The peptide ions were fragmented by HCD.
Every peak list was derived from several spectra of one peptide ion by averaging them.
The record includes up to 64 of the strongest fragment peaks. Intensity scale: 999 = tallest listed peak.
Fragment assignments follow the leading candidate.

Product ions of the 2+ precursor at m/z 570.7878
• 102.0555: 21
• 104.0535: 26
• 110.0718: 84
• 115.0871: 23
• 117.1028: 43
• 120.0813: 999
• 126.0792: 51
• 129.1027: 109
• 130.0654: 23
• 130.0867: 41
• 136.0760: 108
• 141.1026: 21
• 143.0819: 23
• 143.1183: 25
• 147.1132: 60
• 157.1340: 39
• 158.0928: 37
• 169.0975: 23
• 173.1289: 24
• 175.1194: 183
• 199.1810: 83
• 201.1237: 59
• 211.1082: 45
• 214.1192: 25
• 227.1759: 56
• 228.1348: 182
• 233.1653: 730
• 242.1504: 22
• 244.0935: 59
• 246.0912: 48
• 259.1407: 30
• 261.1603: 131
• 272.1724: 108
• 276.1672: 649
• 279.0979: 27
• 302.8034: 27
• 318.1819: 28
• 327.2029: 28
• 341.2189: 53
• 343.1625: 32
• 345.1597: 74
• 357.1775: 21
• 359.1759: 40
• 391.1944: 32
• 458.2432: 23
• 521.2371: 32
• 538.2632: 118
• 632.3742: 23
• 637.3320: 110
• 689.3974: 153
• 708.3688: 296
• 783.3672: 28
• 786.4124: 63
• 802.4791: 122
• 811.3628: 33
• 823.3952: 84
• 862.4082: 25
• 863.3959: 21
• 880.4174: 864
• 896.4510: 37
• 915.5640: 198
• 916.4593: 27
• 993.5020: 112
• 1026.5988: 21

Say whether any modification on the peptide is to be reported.
Modifications to report: none.

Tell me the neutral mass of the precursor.
M = (m/z − 1.00728) × 2 = 1139.561 Da.

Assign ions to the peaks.
175.1194: y1 +R, 276.1672: y2 +T, 391.1944: y3 +D, 538.2632: y4 +F, 637.3320: y5 +V, 708.3688: y6 +A, 823.3952: y7 +D, 880.4174: y8 +G, 993.5020: y9 +L, 261.1603: b2 +FL, 318.1819: b3 +G, 158.0928: y1-NH3, 259.1407: y2-NH3, 521.2371: y4-NH3, 862.4082: y8-H2O, 863.3959: y8-NH3, 233.1653: a2, 244.0935: internal-GDA, 343.1625: internal-GDAV, 357.1775: internal-LGDA, 120.0813: F immonium

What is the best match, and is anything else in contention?
FLGDAVFDTR (confidence 99%)

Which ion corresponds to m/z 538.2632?
The peak at m/z 538.2632 is the ion y4, which here means the last 4 residues (FDTR), charge 1+.

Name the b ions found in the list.
b2 and b3.